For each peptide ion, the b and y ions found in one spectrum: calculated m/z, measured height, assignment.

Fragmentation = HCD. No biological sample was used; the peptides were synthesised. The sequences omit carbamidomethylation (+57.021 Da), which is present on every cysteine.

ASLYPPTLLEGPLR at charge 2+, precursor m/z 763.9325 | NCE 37
159.0764:3 (b2)
175.1190:5 (y1)
272.1605:8 (b3)
385.2558:2 (y3)
442.2773:27 (y4)
498.2979:14 (y9(2+))
546.8242:55 (y10(2+))
571.3198:10 (y5)
684.4039:12 (y6)
797.4880:12 (y7)
898.5356:15 (y8)
995.5884:42 (y9)
1092.6411:100 (y10)
1255.7045:6 (y11)

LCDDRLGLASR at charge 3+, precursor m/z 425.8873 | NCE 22
274.1220:7 (b2)
333.1881:2 (y3)
386.7430:3 (y7(2+))
389.1489:1 (b3)
415.6949:1 (b7(2+))
444.2565:12 (y8(2+))
446.2722:1 (y4)
501.7700:71 (y9(2+))
503.2936:2 (y5)
581.7853:100 (y10(2+))

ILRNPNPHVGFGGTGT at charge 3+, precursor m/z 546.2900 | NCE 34
120.0655:51 (y1)
177.0870:26 (y2)
227.1754:5 (b2)
278.1347:1 (y3)
297.6897:2 (b5(2+))
354.7112:41 (b6(2+))
383.2765:9 (b3)
403.2376:18 (b7(2+))
471.7670:84 (b8(2+))
497.3195:22 (b4)
521.3013:39 (b9(2+))
549.8120:44 (b10(2+))
594.3722:2 (b5)
623.3462:17 (b11(2+))
651.8569:23 (b12(2+))
680.3677:35 (b13(2+))
708.4152:100 (b6)
730.8915:5 (b14(2+))
759.4022:6 (b15(2+))
805.4679:4 (b7)
942.5268:16 (b8)
1041.5952:5 (b9)

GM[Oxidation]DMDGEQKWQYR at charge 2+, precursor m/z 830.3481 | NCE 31
175.1190:50 (y1)
205.0641:20 (b2)
320.0911:61 (b3)
338.1823:29 (y2)
466.2408:47 (y3)
547.7725:51 (y8(2+))
566.1585:18 (b5)
605.2860:20 (y9(2+))
652.3202:93 (y4)
670.8062:68 (y10(2+))
728.3197:45 (y11(2+))
780.4152:41 (y5)
880.2811:12 (b8)
908.4737:51 (y6)
1037.5164:21 (y7)
1094.5377:100 (y8)
1209.5647:69 (y9)
1340.6052:19 (y10)
1455.6321:23 (y11)

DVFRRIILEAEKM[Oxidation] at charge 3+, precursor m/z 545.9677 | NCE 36
166.0532:82 (y1)
215.1026:4 (b2)
294.1482:11 (y2)
337.6903:5 (b5(2+))
394.2323:2 (b6(2+))
423.1908:2 (y3)
450.7743:3 (b7(2+))
494.2279:3 (y4)
507.3164:4 (b8(2+))
571.8376:31 (b9(2+))
607.3562:25 (b10(2+))
623.2705:2 (y5)
671.8775:83 (b11(2+))
735.9250:100 (b12(2+))

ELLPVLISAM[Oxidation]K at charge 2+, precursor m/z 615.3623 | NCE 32
147.1128:3 (y1)
243.1339:99 (b2)
294.1482:6 (y2)
356.2180:9 (b3)
365.1853:6 (y3)
389.2306:2 (y7(2+))
437.7570:68 (y8(2+))
452.2173:27 (y4)
494.2990:9 (y9(2+))
552.3392:2 (b5)
565.3014:23 (y5)
665.4232:1 (b6)
678.3855:43 (y6)
777.4539:13 (y7)
874.5067:100 (y8)
987.5907:9 (y9)

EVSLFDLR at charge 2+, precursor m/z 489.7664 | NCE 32
175.1190:10 (y1)
229.1183:11 (b2)
275.6528:2 (y4(2+))
288.2030:100 (y2)
316.1503:3 (b3)
332.1949:1 (y5(2+))
403.2299:25 (y3)
550.2984:73 (y4)
663.3824:19 (y5)
750.4145:96 (y6)
849.4828:2 (y7)